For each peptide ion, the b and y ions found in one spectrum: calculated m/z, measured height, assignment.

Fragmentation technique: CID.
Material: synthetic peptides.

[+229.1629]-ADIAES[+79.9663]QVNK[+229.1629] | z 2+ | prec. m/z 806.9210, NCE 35
301.207 11 b(1)
376.276 35 y(1)
416.234 100 b(2)
490.319 34 y(2)
529.318 39 b(3)
589.387 21 y(3)
599.308 7 y(8)^2
600.355 37 b(4)
656.821 2 y(9)^2
717.446 58 y(4)
729.398 69 b(5)
884.444 29 y(5)
896.396 2 b(6)
1013.487 2 y(6)
1024.455 2 b(7)
1084.524 22 y(7)
1123.523 24 b(8)
1197.608 34 y(8)
1237.566 18 b(9)
1312.635 9 y(9)

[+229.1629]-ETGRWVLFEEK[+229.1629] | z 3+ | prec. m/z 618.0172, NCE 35
188.642 1 y(1)^2
337.195 41 b(4)^2
359.213 24 b(1)
376.276 62 y(1)
391.218 3 y(4)^2
430.235 1 b(5)^2
447.760 4 y(5)^2
460.260 7 b(2)
479.769 24 b(6)^2
497.295 4 y(6)^2
505.318 100 y(2)
517.282 7 b(3)
536.311 49 b(7)^2
590.334 46 y(7)^2
609.845 16 b(8)^2
634.361 54 y(3)
673.383 1 b(4)
674.367 82 b(9)^2
696.896 9 y(9)^2
738.888 56 b(10)^2
747.419 65 y(10)^2
781.429 65 y(4)
859.462 3 b(5)
894.513 32 y(5)
958.531 4 b(6)
993.582 6 y(6)
1071.615 4 b(7)
1179.661 13 y(7)
1218.683 3 b(8)
1347.726 1 b(9)

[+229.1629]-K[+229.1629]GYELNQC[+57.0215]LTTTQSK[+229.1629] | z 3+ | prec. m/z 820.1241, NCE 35
294.218 1 b(1)^2
376.276 17 y(1)
404.260 4 b(3)^2
463.308 47 y(2)
468.781 28 b(4)^2
525.323 10 b(5)^2
582.345 25 b(6)^2
584.316 1 y(8)^2
587.428 6 b(1)
591.366 62 y(3)
644.450 1 b(2)
646.374 49 b(7)^2
648.345 3 y(9)^2
692.414 66 y(4)
726.389 82 b(8)^2
782.932 57 b(9)^2
793.462 62 y(5)
807.513 6 b(3)
833.455 51 b(10)^2
883.979 22 b(11)^2
894.509 100 y(6)
907.961 2 y(13)^2
934.503 25 b(12)^2
936.555 16 b(4)
998.532 49 b(13)^2
1007.593 39 y(7)
1042.048 21 b(14)^2
1049.640 15 b(5)
1163.682 17 b(6)
1167.624 24 y(8)
1291.741 12 b(7)
1295.683 6 y(9)
1409.726 5 y(10)
1451.772 3 b(8)
1522.810 3 y(11)
1564.856 4 b(9)
1665.903 2 b(10)

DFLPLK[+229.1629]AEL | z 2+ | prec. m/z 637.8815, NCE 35
261.145 1 y(2)
263.103 6 b(2)
332.182 1 y(3)
345.223 2 y(4)^2
376.187 9 b(3)
450.292 71 y(6)^2
472.294 4 b(6)^2
473.239 2 b(4)
506.834 20 y(7)^2
507.813 8 b(7)^2
572.334 100 b(8)^2
586.324 4 b(5)
689.440 2 y(4)
899.576 29 y(6)
943.581 6 b(6)
1012.660 2 y(7)
1014.619 5 b(7)

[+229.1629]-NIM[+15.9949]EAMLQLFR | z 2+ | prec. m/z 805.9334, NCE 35
344.213 50 b(1)
457.297 50 b(2)
733.375 50 b(4)
878.492 100 y(7)

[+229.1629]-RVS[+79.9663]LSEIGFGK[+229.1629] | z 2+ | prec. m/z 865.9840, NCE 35
375.739 2 y(5)^2
376.276 31 y(1)
386.271 28 b(1)
426.731 2 b(5)^2
433.297 26 y(2)
483.777 2 y(7)^2
485.340 20 b(2)
491.252 2 b(6)^2
547.794 4 b(7)^2
576.305 3 b(8)^2
580.366 19 y(3)
623.818 3 y(9)^2
637.387 91 y(4)
649.839 5 b(9)^2
652.338 2 b(3)
673.352 4 y(10)^2
678.350 12 b(10)^2
750.471 100 y(5)
765.422 30 b(4)
852.454 6 b(5)
879.514 30 y(6)
966.546 85 y(7)
981.497 29 b(6)
1079.630 71 y(8)
1094.581 38 b(7)
1151.602 10 b(8)
1246.628 17 y(9)
1298.671 15 b(9)
1345.697 9 y(10)
1355.692 7 b(10)